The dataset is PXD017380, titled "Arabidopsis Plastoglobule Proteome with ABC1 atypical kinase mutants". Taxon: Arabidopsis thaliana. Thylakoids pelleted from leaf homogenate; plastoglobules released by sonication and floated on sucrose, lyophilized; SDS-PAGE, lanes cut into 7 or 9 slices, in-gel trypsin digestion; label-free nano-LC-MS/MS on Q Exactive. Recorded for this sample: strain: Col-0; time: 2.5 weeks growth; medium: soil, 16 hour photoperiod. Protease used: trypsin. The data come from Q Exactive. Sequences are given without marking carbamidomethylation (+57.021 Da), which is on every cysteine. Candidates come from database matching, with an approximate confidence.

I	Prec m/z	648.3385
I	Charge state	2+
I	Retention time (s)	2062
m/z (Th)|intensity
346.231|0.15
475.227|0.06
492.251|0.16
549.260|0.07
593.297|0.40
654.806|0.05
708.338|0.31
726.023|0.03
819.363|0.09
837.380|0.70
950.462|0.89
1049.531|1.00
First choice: FVVLEDTPYGR 0.99
Modifications: none; Chemical formula: C60H90N14O18; Theoretical neutral mass: 1294.6558 Da; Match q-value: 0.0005
Labelled peaks: 475.227 (y4-NH3); 492.251 (y4); 593.297 (y5); 708.338 (y6); 819.363 (y7-H2O); 837.380 (y7); 950.462 (y8); 1049.531 (y9)